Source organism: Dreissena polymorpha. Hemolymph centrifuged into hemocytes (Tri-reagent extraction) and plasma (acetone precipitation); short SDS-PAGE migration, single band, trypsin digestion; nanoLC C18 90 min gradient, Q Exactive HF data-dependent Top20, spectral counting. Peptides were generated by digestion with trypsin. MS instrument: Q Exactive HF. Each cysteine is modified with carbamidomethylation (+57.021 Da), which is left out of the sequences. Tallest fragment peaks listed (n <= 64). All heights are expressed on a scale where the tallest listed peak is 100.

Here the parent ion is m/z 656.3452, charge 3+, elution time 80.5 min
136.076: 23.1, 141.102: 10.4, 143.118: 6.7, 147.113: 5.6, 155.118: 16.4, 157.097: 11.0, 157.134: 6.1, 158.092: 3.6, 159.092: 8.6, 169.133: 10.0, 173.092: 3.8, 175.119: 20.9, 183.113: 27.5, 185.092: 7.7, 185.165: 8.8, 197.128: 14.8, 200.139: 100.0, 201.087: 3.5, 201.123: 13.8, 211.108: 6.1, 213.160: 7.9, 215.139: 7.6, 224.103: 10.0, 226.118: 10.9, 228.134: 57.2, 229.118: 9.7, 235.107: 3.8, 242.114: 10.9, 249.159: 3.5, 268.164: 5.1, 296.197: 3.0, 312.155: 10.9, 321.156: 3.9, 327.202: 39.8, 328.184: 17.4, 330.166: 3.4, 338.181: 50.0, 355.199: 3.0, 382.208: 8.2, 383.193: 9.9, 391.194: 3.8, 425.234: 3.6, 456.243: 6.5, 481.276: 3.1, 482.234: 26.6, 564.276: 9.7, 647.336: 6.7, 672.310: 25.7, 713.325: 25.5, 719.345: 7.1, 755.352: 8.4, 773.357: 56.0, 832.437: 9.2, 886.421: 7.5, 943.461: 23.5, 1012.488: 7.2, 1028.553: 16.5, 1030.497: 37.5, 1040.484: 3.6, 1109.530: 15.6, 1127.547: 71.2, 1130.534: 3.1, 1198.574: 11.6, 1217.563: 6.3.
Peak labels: y1 = 175.12; y2 = 338.18; y4 = 482.23; y5 = 672.31; y6 = 773.36; y8 = 943.46; y9 = 1030.50; y10 = 1127.55; y10^2 = 564.28; y11 = 1198.57; b2 = 228.13; b3 = 327.20; y1-NH3 = 158.09; y2-NH3 = 321.16; y6-H2O = 755.35; y9-H2O = 1012.49; y10-H2O = 1109.53; b2-NH3 = 211.11; a2 = 200.14; internal PS-CO = 157.10; internal TA = 173.09; internal PS = 185.09; internal IV-CO = 185.17; internal LT-H2O = 197.13; internal LD-CO = 201.12; internal IV = 213.16; internal LT = 215.14; internal PSG-H2O = 224.10; internal LD = 229.12; internal PSG = 242.11; internal DLT-H2O = 312.16; internal VLD = 328.18; internal DLT = 330.17; internal PSGI = 355.20; internal PSGIT = 456.24; Y immonium = 136.08; W immonium = 159.09
Best match: NIVLDLTAPSGITW[Trp->Kynurenin]GSYR - 0.90
Chemical formula: C88H139N23O28
Theoretical neutral mass: 1966.0160 Da
Error: -1.1 ppm
Matched intensity: 77%
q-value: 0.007
Protein's organism: Dreissena polymorpha
Measured neutral mass: 1966.014 Da